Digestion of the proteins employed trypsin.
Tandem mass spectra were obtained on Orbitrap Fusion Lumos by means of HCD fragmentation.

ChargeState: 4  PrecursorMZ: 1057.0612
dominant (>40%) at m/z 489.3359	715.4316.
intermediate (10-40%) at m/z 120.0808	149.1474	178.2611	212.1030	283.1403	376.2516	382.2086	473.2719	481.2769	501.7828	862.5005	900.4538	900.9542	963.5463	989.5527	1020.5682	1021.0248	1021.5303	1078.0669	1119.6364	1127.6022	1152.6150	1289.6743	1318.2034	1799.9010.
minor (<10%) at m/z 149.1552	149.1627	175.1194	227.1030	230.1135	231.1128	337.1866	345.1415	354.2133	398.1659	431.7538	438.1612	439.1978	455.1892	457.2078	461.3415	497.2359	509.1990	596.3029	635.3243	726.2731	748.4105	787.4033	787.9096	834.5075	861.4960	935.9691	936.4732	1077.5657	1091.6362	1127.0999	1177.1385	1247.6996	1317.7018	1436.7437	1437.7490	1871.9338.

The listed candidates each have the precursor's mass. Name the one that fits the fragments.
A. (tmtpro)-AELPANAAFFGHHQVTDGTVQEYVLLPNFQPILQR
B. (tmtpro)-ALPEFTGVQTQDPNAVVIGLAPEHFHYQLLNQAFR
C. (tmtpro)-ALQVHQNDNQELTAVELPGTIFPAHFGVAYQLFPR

Selected: B, (tmtpro)-ALPEFTGVQTQDPNAVVIGLAPEHFHYQLLNQAFR. Per candidate, the matched b and y ions number 3 for A, 24 for B and 3 for C.

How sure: near certain
Fragment matches: y1 175.1194, y5 635.3243, y6 748.4105, y7 861.4960, y8 989.5527, y9 1152.6150, y10 1289.6743, y11 1436.7437, y12^2 787.4033, y14 1799.9010, y14^2 900.4538, y15^2 935.9691, y17^2 1021.0248, y18^2 1077.5657, y19^2 1127.0999, y23^2 1317.7018, b1 376.2516, b2 489.3359, b4 715.4316, b5 862.5005, b6 963.5463, b7 1020.5682, b8 1119.6364, b9 1247.6996, a2 461.3415, a5 834.5075, a8 1091.6362, internal PN 212.1030, internal PE 227.1030, internal QT 230.1135, internal PNA 283.1403, internal TQD 345.1415, internal PNAV 382.2086, internal DPNA 398.1659, internal QDPN 455.1892, internal PNAVV 481.2769, F immonium 120.0808, y12^2 M+1 787.9096, y14^2 M+1 900.9542, y15^2 M+1 936.4732, y17^2 M+1 1021.5303, y18^2 M+1 1078.0669, y19^2 M+1 1127.6022, y23^2 M+1 1318.2034, y11 M+1 1437.7490